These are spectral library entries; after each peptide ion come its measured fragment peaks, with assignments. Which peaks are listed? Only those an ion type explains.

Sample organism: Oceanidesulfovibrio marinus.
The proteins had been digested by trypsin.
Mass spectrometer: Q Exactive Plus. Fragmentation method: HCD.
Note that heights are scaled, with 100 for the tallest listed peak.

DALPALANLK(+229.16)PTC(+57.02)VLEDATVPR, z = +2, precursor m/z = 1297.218
169.097 [15] = internal-PA; 175.119 [7] = y(1); 187.071 [8] = b(2)
230.170 [24] = cleaved tag; 255.145 [13] = y(2)-NH3; 272.171 [54] = y(2)
282.181 [18] = internal-ALP; 300.155 [14] = b(3); 353.217 [12] = internal-ALPA
371.240 [7] = y(3); 397.207 [10] = b(4); 450.235 [6] = b(5)-H2O
467.260 [8] = internal-PALAN; 468.245 [20] = b(5); 472.287 [7] = y(4)
543.324 [100] = y(5); 580.347 [6] = internal-PALANL; 581.330 [8] = b(6)
652.365 [12] = b(7); 658.351 [18] = y(6); 766.409 [7] = b(8)
787.392 [5] = y(7); 857.974 [12] = y(13)++; 879.495 [7] = b(9)
900.478 [7] = y(8); 914.516 [11] = y(14)++; 971.536 [20] = y(15)++
1007.055 [12] = y(16)++; 1007.553 [16] = y(16)++ 13C; 1063.596 [15] = y(17)++
1147.642 [78] = y(19)++; 1204.190 [11] = y(20)++; 1208.757 [7] = a(10)
1236.751 [76] = b(10); 1239.701 [34] = y(21)++; 1288.212 [10] = precursor-H2O++
1288.707 [41] = precursor-NH3++; 1357.677 [88] = y(12); 1714.934 [22] = y(13)
1828.022 [6] = y(14); 1942.055 [10] = y(15); 2013.094 [11] = y(16)
2051.107 [12] = b(17); 2322.256 [4] = b(20)
Probability correct: 99%

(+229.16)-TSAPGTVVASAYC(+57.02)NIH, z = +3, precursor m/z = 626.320
110.072 [21] = H immonium; 136.076 [26] = Y immonium; 156.077 [58] = y(1)
230.170 [38] = cleaved tag; 269.159 [14] = y(2); 272.124 [9] = y(4)++
383.203 [17] = y(3); 438.143 [18] = internal-YC(+57.02)N; 489.287 [80] = b(3)
543.234 [27] = y(4); 643.363 [22] = b(5); 706.299 [26] = y(5)
716.413 [10] = a(6); 726.398 [73] = b(6)-H2O; 744.408 [100] = b(6)
777.336 [12] = y(6); 815.484 [11] = a(7); 843.477 [78] = b(7)
864.366 [31] = y(7); 935.404 [27] = y(8); 942.550 [9] = b(8)
1034.478 [11] = y(9)
Probability correct: 99%

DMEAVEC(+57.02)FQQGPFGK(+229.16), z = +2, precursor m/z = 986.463
101.071 [3] = Q immonium; 120.081 [6] = F immonium; 133.043 [3] = C(cam) immonium
171.113 [5] = internal-AV; 201.087 [8] = internal-EA; 219.079 [22] = a(2)
229.118 [5] = internal-VE; 230.170 [15] = cleaved tag; 247.074 [29] = b(2)
257.124 [3] = internal-QQ; 261.090 [6] = internal-ME; 272.069 [4] = internal-EC(+57.02)-H2O
276.134 [7] = internal-FQ; 282.145 [4] = internal-EAV-H2O; 290.080 [7] = internal-EC(+57.02)
300.155 [5] = internal-EAV; 308.105 [3] = internal-C(+57.02)F; 332.126 [8] = internal-MEA
376.116 [36] = b(3); 376.275 [29] = y(1); 389.148 [5] = internal-VEC(+57.02)
429.144 [6] = b(4)-H2O; 433.296 [38] = y(2); 436.165 [8] = internal-C(+57.02)FQ
447.153 [55] = b(4); 518.229 [4] = a(5); 546.222 [14] = b(5)
564.221 [3] = internal-C(+57.02)FQQ; 580.366 [4] = y(3); 675.263 [9] = b(6)
677.417 [52] = y(4); 734.438 [100] = y(5); 835.294 [4] = b(7)
845.471 [23] = y(6)-NH3; 862.497 [25] = y(6); 973.529 [12] = y(7)-NH3
990.556 [15] = y(7); 1137.624 [18] = y(8); 1280.630 [3] = y(9)-NH3
1297.653 [17] = y(9); 1408.684 [3] = y(10)-H2O; 1409.672 [4] = y(10)-NH3
1426.696 [19] = y(10); 1525.762 [3] = y(11)
Probability correct: 99%

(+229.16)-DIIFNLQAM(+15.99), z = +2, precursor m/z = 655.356
101.071 [13] = Q immonium; 102.055 [3] = y(1)-CH4SO; 104.053 [3] = M immonium
120.081 [33] = F immonium; 166.053 [100] = y(1); 173.092 [35] = y(2)-CH4SO
200.103 [5] = internal-QA; 200.139 [4] = internal-NL-CO; 219.080 [4] = y(2)-H2O
228.134 [5] = internal-NL; 230.170 [18] = cleaved tag; 237.090 [100] = y(2)
242.150 [11] = internal-LQ; 262.118 [16] = internal-FN; 345.197 [17] = b(1)
347.138 [15] = y(3)-H2O; 348.122 [14] = y(3)-NH3; 365.149 [5] = y(3)
375.202 [6] = internal-IFN; 430.286 [8] = a(2); 458.281 [31] = b(2)
543.370 [5] = a(3); 571.365 [70] = b(3); 690.439 [4] = a(4)
718.432 [46] = b(4); 804.480 [7] = a(5); 832.476 [76] = b(5)
917.565 [6] = a(6); 945.561 [29] = b(6); 1073.618 [14] = b(7)
Probability correct: 99%

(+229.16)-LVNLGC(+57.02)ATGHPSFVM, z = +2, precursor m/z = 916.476
110.071 [64] = H immonium; 120.081 [24] = F immonium; 230.170 [100] = cleaved tag
314.150 [16] = internal-PSF-H2O; 332.160 [35] = internal-PSF; 343.254 [25] = b(1)
431.228 [25] = internal-PSFV; 442.323 [14] = b(2); 556.365 [12] = b(3)
580.279 [39] = y(5); 626.837 [45] = b(10)++; 669.448 [10] = b(4)
709.875 [20] = b(12)-H2O++; 718.880 [20] = b(12)++; 783.410 [21] = b(13)-H2O++
792.411 [26] = b(13)++; 841.947 [26] = b(14)++; 886.500 [10] = b(6)
1058.590 [10] = b(8); 1115.608 [29] = b(9); 1224.674 [16] = a(10)
1252.667 [31] = b(10)
Probability correct: 99%

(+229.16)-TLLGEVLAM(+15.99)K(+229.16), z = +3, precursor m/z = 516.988
102.055 [10] = E immonium; 157.133 [8] = internal-LA-CO; 185.128 [8] = internal-LA
185.165 [4] = internal-VL-CO; 187.071 [11] = internal-GE; 213.160 [4] = internal-VL
230.159 [8] = y(2)-CH4SO++; 230.170 [18] = cleaved tag; 262.159 [12] = y(2)++
265.678 [12] = y(3)-CH4SO++; 297.677 [19] = y(3)++; 331.217 [4] = b(1)
354.219 [6] = y(4)++; 376.275 [56] = y(1); 444.301 [11] = b(2)
459.312 [33] = y(2)-CH4SO; 523.310 [40] = y(2); 530.349 [48] = y(3)-CH4SO
557.385 [16] = b(3); 594.347 [50] = y(3); 614.406 [15] = b(4)
643.434 [14] = y(4)-CH4SO; 707.431 [12] = y(4); 715.454 [9] = a(5)
743.449 [100] = b(5); 814.523 [6] = a(6); 842.518 [59] = b(6)
955.603 [4] = b(7)
Probability correct: 99%